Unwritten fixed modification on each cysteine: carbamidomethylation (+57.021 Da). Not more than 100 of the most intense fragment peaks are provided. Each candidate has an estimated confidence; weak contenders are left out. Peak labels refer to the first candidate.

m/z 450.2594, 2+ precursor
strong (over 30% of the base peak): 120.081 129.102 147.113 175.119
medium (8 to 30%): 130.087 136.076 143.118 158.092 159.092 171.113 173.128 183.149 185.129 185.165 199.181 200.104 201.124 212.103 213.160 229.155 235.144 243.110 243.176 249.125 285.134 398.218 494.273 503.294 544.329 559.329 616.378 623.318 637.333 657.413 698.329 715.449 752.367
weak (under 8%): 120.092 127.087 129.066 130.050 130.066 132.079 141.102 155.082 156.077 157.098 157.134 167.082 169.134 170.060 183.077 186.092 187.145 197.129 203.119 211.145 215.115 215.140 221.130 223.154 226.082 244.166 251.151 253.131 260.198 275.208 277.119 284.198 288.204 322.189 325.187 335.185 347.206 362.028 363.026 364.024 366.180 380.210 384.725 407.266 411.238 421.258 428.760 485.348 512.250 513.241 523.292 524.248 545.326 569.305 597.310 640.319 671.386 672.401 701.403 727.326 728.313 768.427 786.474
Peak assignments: y1 (147.11); y2 (260.20); y3 (407.27); y4 (544.33); y5 (657.41); b2 (243.11); b5 (640.32); y1-H2O (129.10); y1-NH3 (130.09); y6-NH3 (768.43); y6-NH3^2 (384.73); b2-NH3 (226.08); a2 (215.12); internal LHF (398.22); imm F (120.08)
Call: [+43.0058]-AQLHFIK
P(correct): 85%
Explained intensity: 30% | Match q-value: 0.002 | Residues the ladder does not order: A1-Q2

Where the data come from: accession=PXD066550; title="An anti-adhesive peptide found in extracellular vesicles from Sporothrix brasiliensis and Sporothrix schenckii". The material is from Sporothrix sp. Protein digestion was performed with trypsin. Peptides were fragmented with HCD and the spectra were recorded on Orbitrap Exploris 480.